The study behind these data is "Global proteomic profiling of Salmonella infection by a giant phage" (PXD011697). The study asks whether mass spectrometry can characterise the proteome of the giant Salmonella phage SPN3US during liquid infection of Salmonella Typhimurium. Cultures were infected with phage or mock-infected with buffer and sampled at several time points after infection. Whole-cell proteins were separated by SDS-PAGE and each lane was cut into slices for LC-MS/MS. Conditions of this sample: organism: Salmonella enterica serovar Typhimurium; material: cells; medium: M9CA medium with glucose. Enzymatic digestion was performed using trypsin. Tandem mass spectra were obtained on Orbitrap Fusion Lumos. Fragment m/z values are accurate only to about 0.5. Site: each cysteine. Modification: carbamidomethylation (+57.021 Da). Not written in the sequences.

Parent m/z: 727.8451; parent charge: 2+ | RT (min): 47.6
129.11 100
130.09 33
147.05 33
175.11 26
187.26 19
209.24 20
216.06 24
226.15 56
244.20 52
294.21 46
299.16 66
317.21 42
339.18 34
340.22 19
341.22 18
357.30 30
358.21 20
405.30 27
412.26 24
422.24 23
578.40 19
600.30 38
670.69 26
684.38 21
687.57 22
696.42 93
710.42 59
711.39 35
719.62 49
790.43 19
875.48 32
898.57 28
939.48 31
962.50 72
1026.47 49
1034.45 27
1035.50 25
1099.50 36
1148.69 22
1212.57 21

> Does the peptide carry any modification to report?
Yes (oxidation on M6).

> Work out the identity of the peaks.
  147.05 y1
  294.21 y2
  422.24 y3
  578.40 y5
  670.69 y11++
  244.20 b2
  357.30 b3
  129.11 y1-H2O
  405.30 y3-NH3
  226.15 b2-H2O
  339.18 b3-H2O
  216.06 a2

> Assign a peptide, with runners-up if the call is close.
DKLDEM[+15.9949]EGVQFK
Match probability: 99%
Could also be: none close

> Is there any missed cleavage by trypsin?
1 (after K2).